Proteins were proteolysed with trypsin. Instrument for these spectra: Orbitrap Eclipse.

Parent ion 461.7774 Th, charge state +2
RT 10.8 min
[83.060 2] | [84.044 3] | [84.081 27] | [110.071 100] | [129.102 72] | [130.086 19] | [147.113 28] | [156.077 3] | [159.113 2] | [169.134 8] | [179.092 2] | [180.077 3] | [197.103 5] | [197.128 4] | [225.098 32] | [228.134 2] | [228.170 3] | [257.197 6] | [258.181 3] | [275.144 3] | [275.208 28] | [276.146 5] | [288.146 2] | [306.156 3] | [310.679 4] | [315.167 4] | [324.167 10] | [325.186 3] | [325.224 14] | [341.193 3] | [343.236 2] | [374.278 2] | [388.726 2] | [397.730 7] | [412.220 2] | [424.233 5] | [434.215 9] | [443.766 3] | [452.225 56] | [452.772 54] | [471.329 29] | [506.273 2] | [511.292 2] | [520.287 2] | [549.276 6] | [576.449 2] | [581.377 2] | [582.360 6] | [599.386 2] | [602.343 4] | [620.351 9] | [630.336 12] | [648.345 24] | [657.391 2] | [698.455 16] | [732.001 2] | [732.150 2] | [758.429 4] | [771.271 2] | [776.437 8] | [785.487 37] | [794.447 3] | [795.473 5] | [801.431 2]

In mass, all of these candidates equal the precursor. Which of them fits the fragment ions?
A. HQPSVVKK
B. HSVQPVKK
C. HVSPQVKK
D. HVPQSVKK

Final answer: B, HSVQPVKK. b and y ions with a match: 9 for A, 15 for B, 11 for C and 9 for D.

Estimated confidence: very strong, 99%
Interpreted peaks: 84.044 immonium Q-NH3, 84.081 immonium K-NH3, 110.071 immonium H, 129.102 y1-H2O, 130.086 y1-NH3, 147.113 y1, 169.134 internal PV-CO, 197.103 a2, 197.128 internal PV, 225.098 b2, 228.134 internal VQ, 228.170 internal VK, 257.197 y2-H2O, 258.181 y2-NH3, 275.144 b5^2, 275.208 y2, 306.156 b3-H2O, 315.167 internal SVQ, 324.167 b3, 325.186 internal VQP, 325.224 internal PVK, 374.278 y3, 388.726 b7^2, 412.220 internal SVQP, 424.233 a4, 434.215 b4-H2O, 452.225 b4, 452.772 precursor-H2O^2, 471.329 y4, 549.276 b5, 582.360 y5-NH3, 599.386 y5, 620.351 a6, 630.336 b6-H2O, 648.345 b6, 698.455 y6, 758.429 b7-H2O, 776.437 b7, 785.487 y7